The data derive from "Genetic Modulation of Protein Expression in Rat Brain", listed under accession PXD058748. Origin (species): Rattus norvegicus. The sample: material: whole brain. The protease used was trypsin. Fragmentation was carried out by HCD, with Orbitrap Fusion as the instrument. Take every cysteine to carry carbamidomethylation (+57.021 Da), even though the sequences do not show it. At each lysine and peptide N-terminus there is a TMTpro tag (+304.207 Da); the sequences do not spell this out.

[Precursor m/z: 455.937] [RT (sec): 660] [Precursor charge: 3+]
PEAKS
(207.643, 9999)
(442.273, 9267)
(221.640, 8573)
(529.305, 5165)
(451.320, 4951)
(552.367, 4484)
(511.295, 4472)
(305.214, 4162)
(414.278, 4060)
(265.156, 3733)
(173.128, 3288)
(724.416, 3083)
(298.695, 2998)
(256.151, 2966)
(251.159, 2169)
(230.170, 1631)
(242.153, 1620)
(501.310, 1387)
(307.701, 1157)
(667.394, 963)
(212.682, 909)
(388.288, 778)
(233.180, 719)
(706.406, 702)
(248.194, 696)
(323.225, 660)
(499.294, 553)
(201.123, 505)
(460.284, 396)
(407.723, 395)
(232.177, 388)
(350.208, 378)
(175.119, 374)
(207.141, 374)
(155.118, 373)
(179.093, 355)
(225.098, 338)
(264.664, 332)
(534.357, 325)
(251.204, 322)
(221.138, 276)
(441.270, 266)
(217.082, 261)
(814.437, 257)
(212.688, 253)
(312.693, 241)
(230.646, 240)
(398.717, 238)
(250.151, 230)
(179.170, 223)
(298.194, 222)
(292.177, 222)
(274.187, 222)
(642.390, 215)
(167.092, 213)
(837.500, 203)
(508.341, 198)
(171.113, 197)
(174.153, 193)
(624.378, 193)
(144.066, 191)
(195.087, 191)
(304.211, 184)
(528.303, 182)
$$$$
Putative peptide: HSIGDTK
Estimated probability: 99%
Modifications: only the fixed ones
Source protein: Glutaminase kidney isoform, mitochondrial (Gls, P13264)
Organism: Rattus norvegicus
Precursor neutral mass: 1364.789 Da
Order taken from the database: none
Peak annotations:
442.273 b1
221.640 b1²⁺
529.305 b2
451.320 y1
552.367 y2
511.295 b2-H2O
305.214 cleaved tag
414.278 a1
265.156 b2²⁺
173.128 int(SI-CO)
724.416 y4
256.151 b2-H2O²⁺
501.310 a2
667.394 y3
706.406 y4-H2O
201.123 int(SI)
407.723 b5²⁺
350.208 b4²⁺
534.357 y2-H2O
217.082 int(DT)
814.437 b5
312.693 b3-H2O²⁺
398.717 b5-H2O²⁺
642.390 b3
837.500 y5
171.113 int(IG)
624.378 b3-H2O